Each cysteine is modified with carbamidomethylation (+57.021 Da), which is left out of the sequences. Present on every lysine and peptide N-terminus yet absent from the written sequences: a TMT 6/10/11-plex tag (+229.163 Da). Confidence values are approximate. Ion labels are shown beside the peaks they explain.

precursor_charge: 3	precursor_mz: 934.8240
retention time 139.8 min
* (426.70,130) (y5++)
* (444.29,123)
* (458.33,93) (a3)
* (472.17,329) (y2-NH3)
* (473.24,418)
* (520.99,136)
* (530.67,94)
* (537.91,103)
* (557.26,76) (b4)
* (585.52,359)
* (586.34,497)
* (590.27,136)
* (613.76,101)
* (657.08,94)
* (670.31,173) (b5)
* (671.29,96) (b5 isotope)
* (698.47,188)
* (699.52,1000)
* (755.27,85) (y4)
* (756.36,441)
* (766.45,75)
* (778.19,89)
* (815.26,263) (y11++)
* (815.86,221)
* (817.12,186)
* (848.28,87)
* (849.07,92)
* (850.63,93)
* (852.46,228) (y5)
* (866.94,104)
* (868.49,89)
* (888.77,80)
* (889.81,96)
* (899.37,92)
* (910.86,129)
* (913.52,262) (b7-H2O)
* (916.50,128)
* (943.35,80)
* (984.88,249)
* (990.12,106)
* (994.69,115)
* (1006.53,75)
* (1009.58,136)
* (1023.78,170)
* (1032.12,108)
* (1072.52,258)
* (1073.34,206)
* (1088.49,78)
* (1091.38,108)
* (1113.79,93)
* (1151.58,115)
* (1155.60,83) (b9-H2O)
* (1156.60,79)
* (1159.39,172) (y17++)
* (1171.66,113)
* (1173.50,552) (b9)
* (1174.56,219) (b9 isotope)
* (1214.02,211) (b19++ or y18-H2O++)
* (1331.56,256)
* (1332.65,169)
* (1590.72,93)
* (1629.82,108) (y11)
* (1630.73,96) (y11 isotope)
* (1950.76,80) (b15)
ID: GAQAIFNELPCEYVEPHELK (90%)
Elemental formula: C121[13C]8H198N28[15N]2O37S
Monoisotopic mass: 2801.4464 Da
Bond coverage: 6 of 19
From protein: Alpha-aminoadipic semialdehyde synthase, mitochondrial (AASS, Q9UDR5)
Protein positions: 230-249
Observed mass: 2801.450 Da
Residues whose order the peaks leave open: G1-Q3, F6-L9, P10-E15, H17-K20

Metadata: The origin of the sample is Homo sapiens. Protease for the digest: trypsin. Note that the data were acquired on Orbitrap Fusion with CID fragmentation. Expect fragment mass errors of up to 0.5 m/z.